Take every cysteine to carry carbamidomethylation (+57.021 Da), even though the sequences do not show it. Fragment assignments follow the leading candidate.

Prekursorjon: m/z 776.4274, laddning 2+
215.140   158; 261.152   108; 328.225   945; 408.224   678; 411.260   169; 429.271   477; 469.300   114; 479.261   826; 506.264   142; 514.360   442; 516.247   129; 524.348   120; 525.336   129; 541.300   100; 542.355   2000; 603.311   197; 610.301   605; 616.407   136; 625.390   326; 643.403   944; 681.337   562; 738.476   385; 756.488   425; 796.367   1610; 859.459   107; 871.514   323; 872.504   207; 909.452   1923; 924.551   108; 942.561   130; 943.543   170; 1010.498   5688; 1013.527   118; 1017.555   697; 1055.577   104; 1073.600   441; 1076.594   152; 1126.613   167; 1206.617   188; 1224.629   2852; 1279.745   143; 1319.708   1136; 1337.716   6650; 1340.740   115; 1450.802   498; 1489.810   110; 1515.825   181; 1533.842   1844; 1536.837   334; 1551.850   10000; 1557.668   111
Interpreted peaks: y3 +FNK (408.22), y4 +A (479.26), y5 +M (610.30), y6 +A (681.34), y7 +D (796.37), y8 +L (909.45), y9 +T (1010.50), y10 +K(+86.04) (1224.63), y11 +L (1337.72), y12 +I (1450.80), b2 +TI (215.14), b3 +L (328.23), b4 +K(+86.04) (542.36), b5 +T (643.40), b6 +L (756.49), b7 +D (871.51), b9 +AM (1073.60), y10-H2O (1206.62), y11-H2O (1319.71), b4-H2O (524.35), b5-H2O (625.39), b6-H2O (738.48), b9-H2O (1055.58), b10-H2O (1126.61), a4 (514.36), p (1551.85), int. LK(+86.04)T-H2O (411.26), int. LK(+86.04)T (429.27)
Peptide call: TILK(+86.04)TLDAMAFNK
Probability correct: 90%
Mods: hydroxyisobutyrylation on K4 | Elemental formula: C70H118N16O21S | Explained intensity: 88% | Bonds covered: 10 of 12 | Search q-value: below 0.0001 | Organism: Mus musculus

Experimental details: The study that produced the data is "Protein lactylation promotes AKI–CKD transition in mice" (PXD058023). The analysed material came from Mus musculus. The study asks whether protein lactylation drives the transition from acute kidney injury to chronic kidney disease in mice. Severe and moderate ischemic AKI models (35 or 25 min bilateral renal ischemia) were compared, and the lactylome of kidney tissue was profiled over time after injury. The sample: material: kidney. Protein digestion was performed with trypsin. Recorded on timsTOF Pro. Charge deconvolution was applied to those fragments whose charge was readable.